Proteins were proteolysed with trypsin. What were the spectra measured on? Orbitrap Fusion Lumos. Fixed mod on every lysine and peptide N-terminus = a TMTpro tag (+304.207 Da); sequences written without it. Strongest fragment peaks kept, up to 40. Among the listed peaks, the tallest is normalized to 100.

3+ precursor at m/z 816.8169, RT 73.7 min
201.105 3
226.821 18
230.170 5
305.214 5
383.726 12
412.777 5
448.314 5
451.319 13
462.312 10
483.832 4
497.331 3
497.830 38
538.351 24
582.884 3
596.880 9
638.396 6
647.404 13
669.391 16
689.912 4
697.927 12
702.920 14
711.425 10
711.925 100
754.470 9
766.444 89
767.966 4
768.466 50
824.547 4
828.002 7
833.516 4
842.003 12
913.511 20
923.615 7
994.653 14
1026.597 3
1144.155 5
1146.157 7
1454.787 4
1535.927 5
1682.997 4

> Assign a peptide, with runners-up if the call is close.
SKVAPTTELFPMSK
Chance of being right: 0.99

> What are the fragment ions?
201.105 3 ?
226.821 18 ?
230.170 5 ?
305.214 5 cleaved tag
383.726 12 y4(2+)
412.777 5 b2(2+)
448.314 5 ?
451.319 13 y1
462.312 10 b3(2+)
483.832 4 ?
497.331 3 ?
497.830 38 b4(2+)
538.351 24 y2
582.884 3 ?
596.880 9 b6(2+)
638.396 6 b7-H2O(2+)
647.404 13 b7(2+)
669.391 16 y3
689.912 4 ?
697.927 12 ?
702.920 14 b8-H2O(2+)
711.425 10 ?
711.925 100 b8(2+)
754.470 9 ?
766.444 89 y4
767.966 4 ?
768.466 50 b9(2+)
824.547 4 b2
828.002 7 ?
833.516 4 ?
842.003 12 b10(2+)
913.511 20 y5
923.615 7 b3
994.653 14 b4
1026.597 3 y6
1144.155 5 ?
1146.157 7 ?
1454.787 4 y10
1535.927 5 b9
1682.997 4 b10

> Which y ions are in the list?
y1, y2, y3, y4, y5, y6 and y10.

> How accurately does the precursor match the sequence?
A theoretical m/z of 816.8166 puts the error at +0.4 ppm.

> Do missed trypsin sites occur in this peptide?
1, located after K2.